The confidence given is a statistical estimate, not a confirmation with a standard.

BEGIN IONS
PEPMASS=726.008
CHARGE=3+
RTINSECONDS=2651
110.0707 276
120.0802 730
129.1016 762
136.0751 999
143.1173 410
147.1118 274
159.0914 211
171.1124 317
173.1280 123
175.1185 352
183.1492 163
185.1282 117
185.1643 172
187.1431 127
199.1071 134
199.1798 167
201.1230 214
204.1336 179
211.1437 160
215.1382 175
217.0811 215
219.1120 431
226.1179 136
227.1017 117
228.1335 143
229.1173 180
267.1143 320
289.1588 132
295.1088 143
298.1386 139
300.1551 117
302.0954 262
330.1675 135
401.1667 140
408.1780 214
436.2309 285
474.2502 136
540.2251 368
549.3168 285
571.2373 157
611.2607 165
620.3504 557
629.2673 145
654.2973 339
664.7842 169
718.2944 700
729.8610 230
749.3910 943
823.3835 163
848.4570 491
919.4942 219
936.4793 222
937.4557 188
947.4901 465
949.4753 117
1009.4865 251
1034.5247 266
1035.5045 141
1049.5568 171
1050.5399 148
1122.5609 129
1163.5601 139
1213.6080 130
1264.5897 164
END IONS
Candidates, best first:
* M[+15.9949]MRPGEPPTEDAVEALFNR	55%
* MM[+15.9949]RPGEPPTEDAVEALFNR	45%
The site of the modification is ambiguous.
Precursor neutral mass: 2175.002 Da
Fragment assignments (first sequence): y1 = 175.1185; y2 = 289.1588; y3 = 436.2309; y4 = 549.3168; y5 = 620.3504; y6 = 749.3910; y7 = 848.4570; y8 = 919.4942; y9 = 1034.5247; y10 = 1163.5601; y13 2+ = 729.8610; y17 2+ = 949.4753; b6 = 718.2944; b7 2+ = 408.1780; b11 2+ = 629.2673; b12 2+ = 664.7842; b5-H2O = 571.2373; b6-CH4SO = 654.2973; internal AVE = 300.1551; internal PPTED = 540.2251; internal PPTEDA = 611.2607; imm. F = 120.0802

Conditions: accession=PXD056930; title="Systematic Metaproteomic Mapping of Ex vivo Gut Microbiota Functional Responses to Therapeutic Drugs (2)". The sample: organism: human gut metagenome; material: feces (ex vivo cultured gut microbiota). Digestion: trypsin. Spectra were acquired by HCD fragmentation; the instrument was Orbitrap Exploris 480.